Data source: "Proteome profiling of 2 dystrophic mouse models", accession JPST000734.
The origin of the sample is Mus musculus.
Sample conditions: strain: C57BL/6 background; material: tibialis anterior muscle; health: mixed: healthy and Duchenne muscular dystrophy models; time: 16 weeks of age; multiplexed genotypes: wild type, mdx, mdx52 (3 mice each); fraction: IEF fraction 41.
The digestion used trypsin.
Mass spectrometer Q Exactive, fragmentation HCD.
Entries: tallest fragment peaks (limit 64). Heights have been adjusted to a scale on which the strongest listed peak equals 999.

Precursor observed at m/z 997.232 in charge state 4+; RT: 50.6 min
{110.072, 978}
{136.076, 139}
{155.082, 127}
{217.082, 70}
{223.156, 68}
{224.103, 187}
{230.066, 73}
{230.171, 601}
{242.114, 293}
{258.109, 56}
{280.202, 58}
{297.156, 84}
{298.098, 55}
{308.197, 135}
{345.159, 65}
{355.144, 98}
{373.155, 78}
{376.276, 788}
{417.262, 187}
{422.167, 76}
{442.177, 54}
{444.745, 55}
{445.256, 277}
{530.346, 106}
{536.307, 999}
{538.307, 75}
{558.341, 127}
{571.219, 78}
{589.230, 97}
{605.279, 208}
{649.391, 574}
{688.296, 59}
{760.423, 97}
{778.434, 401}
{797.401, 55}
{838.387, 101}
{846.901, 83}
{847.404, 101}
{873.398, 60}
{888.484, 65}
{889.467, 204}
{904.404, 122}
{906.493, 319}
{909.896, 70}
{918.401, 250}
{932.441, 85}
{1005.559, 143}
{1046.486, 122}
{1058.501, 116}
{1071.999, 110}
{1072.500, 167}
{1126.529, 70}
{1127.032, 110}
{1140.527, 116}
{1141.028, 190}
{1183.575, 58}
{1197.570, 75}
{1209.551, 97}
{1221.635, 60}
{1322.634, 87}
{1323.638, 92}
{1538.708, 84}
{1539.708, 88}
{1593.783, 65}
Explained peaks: 536.31: y2, 110.07: imm H, 376.28: y1, 230.17: intact tag, 649.39: y3, 778.43: y4, 906.49: y5, 242.11: internal-PGS, 445.26: internal-PPLH, 918.40: b12 2+, 605.28: b7 2+, 889.47: y5-NH3, 1141.03: b16 2+ 13C, 224.10: internal-PGS-H2O, 1072.50: b15 2+ 13C, 1005.56: y6, 136.08: imm Y, 308.20: internal-PPL, 558.34: internal-PPLHI, 155.08: internal-PG, 1046.49: b6, 1140.53: b16 2+, 1072.00: b15 2+, 838.39: b11 2+, 355.14: internal-C(cam)PP, 760.42: y4-H2O, 1209.55: b7, 589.23: internal-PGSMSE, 1323.64: y21-H2O 2+, 1539.71: b10 13C, 1322.63: b8, 932.44: b5, 1538.71: b10, 373.16: internal-PGSM, 217.08: internal-SE, 909.90: b12-NH3 2+, 888.48: y5-H2O, 1593.78: y12, 1221.64: y8, 258.11: internal-QE, 797.40: y12 2+, 298.10: internal-HC(cam), 444.75: y5-H2O 2+
Putative peptide: (tmt)-ESEK(succ)ENYLSEHC(cam)PPLHIPGSMSEVQELC(cam)K(tmt) (85%)
Chemical formula: C165[13C]8H271N41[15N]2O58S3
Theoretical neutral mass: 3984.8949 Da
Intensity explained: 84%
Residues the ladder does not order: E1-E5, S9-E10, P13-L15, P18-M21, S22-E23